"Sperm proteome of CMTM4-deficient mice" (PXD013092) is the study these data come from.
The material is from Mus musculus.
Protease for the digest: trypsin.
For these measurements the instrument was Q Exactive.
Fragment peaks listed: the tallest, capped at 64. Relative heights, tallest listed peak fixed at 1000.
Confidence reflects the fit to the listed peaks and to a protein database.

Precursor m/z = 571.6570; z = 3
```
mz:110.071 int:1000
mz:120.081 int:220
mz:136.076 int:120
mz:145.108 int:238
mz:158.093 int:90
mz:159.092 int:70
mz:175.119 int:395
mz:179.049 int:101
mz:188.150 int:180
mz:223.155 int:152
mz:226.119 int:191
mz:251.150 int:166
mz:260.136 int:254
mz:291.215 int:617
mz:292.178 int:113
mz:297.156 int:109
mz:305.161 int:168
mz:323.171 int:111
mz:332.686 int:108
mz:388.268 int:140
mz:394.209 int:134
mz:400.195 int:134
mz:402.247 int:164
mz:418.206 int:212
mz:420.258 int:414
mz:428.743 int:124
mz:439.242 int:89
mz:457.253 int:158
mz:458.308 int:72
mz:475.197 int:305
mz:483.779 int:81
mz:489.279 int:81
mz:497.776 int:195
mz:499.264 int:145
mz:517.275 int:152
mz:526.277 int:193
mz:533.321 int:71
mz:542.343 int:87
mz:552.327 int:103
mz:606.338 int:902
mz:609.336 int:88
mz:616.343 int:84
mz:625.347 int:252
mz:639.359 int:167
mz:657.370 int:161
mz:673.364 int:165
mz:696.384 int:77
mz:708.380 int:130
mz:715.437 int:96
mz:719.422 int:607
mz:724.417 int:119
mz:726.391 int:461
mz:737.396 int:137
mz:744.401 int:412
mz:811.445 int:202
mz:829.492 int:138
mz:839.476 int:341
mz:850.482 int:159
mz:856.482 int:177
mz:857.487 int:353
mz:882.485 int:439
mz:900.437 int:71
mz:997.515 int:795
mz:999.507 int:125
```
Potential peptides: {"(itraq4)-AGPSLSSLHLWEK(itraq4)": 0.99}
Formula: C73[13C]6H125N19[15N]2O21; Calculated mass: 1711.9501 Da; Explained intensity: 52%; Cleavages seen: 8 of 12; Source protein: Inactive serine protease 54 (Prss54, Q7M756); Species: Mus musculus; Observed mass: 1711.949 Da; Stretches of unproven order: A1-S4, L5-S6
Matched peaks:
```
mz:110.071 int:1000 = Imm-H
mz:120.081 int:220 = unassigned
mz:136.076 int:120 = unassigned
mz:145.108 int:238 = whole tag
mz:158.093 int:90 = unassigned
mz:159.092 int:70 = Imm-W
mz:175.119 int:395 = unassigned
mz:179.049 int:101 = unassigned
mz:188.150 int:180 = a1
mz:223.155 int:152 = int. LH-CO
mz:226.119 int:191 = unassigned
mz:251.150 int:166 = int. LH
mz:260.136 int:254 = unassigned
mz:291.215 int:617 = y1
mz:292.178 int:113 = unassigned
mz:297.156 int:109 = unassigned
mz:305.161 int:168 = unassigned
mz:323.171 int:111 = unassigned
mz:332.686 int:108 = unassigned
mz:388.268 int:140 = unassigned
mz:394.209 int:134 = unassigned
mz:400.195 int:134 = unassigned
mz:402.247 int:164 = y2-H2O
mz:418.206 int:212 = unassigned
mz:420.258 int:414 = y2
mz:428.743 int:124 = y5^2+
mz:439.242 int:89 = b4-H2O
mz:457.253 int:158 = b4
mz:458.308 int:72 = unassigned
mz:475.197 int:305 = unassigned
mz:483.779 int:81 = unassigned
mz:489.279 int:81 = unassigned
mz:497.776 int:195 = b9^2+
mz:499.264 int:145 = unassigned
mz:517.275 int:152 = unassigned
mz:526.277 int:193 = unassigned
mz:533.321 int:71 = unassigned
mz:542.343 int:87 = unassigned
mz:552.327 int:103 = b5-H2O
mz:606.338 int:902 = y3
mz:609.336 int:88 = unassigned
mz:616.343 int:84 = unassigned
mz:625.347 int:252 = unassigned
mz:639.359 int:167 = b6-H2O
mz:657.370 int:161 = b6
mz:673.364 int:165 = unassigned
mz:696.384 int:77 = unassigned
mz:708.380 int:130 = unassigned
mz:715.437 int:96 = unassigned
mz:719.422 int:607 = y4
mz:724.417 int:119 = unassigned
mz:726.391 int:461 = b7-H2O
mz:737.396 int:137 = unassigned
mz:744.401 int:412 = b7
mz:811.445 int:202 = unassigned
mz:829.492 int:138 = a8
mz:839.476 int:341 = b8-H2O
mz:850.482 int:159 = unassigned
mz:856.482 int:177 = y5
mz:857.487 int:353 = b8
mz:882.485 int:439 = unassigned
mz:900.437 int:71 = unassigned
mz:997.515 int:795 = unassigned
mz:999.507 int:125 = unassigned
```